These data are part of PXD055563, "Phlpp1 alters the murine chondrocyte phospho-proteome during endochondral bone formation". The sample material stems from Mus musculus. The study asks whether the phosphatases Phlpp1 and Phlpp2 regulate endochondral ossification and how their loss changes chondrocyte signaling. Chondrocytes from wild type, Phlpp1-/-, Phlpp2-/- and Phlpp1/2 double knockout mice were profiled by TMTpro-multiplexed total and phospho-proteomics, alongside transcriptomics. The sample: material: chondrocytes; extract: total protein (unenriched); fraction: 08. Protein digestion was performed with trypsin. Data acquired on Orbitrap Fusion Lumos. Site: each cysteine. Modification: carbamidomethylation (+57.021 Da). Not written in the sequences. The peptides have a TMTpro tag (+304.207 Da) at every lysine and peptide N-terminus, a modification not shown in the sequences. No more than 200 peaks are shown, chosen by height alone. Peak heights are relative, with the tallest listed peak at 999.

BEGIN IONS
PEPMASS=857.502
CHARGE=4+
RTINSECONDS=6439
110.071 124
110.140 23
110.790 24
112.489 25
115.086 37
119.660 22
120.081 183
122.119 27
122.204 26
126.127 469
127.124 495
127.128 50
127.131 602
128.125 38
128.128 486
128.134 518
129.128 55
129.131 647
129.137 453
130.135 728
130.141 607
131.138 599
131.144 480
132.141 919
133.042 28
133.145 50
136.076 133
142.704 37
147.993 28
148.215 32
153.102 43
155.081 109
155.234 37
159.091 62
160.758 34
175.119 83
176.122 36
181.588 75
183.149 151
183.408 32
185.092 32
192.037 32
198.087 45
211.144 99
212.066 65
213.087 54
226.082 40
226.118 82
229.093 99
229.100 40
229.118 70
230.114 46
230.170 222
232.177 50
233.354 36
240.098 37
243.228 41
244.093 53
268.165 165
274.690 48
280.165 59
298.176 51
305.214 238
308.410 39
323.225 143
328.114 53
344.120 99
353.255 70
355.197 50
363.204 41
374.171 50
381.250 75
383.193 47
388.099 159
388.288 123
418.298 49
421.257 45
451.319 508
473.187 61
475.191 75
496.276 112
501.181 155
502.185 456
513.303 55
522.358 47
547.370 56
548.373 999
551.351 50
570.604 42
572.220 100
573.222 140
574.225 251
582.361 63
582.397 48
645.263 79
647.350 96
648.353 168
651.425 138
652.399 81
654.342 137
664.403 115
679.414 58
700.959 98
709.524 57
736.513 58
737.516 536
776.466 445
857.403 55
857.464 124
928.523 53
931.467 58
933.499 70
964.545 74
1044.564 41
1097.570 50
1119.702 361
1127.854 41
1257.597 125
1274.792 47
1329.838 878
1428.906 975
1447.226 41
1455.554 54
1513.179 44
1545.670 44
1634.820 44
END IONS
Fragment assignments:
126.127 reporter
127.124 reporter
127.128 reporter
127.131 reporter
128.125 reporter
128.128 reporter
128.134 reporter
129.128 reporter
129.131 reporter
129.137 reporter
130.135 reporter
130.141 reporter
131.138 reporter
131.144 reporter
132.141 reporter
133.145 reporter
155.081 int PG
183.149 int PL-CO
185.092 int PS
211.144 int PL
229.100 int PM
229.118 int LD
244.093 int DQ
268.165 int PGL
274.690 y2++
280.165 int PLS-H2O
298.176 int PLS
305.214 cleaved tag
381.250 int PGLL
383.193 int PPST
451.319 y1
496.276 int PSTPL
548.373 y2
551.351 b5-H2O++
679.414 y3
709.524 a1
737.516 b1
776.466 y4
964.545 y6
1119.702 b5
1329.838 b7
1428.906 b8
Peptide matches:
  KPPSTPLVPGLLDQSNPLSTPMPK | 90%
Chemical formula: C137[13C]21H263N31[15N]6O43S | Calculated monoisotopic mass: 3425.9778 Da | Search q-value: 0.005 | Measured neutral mass: 3425.979 Da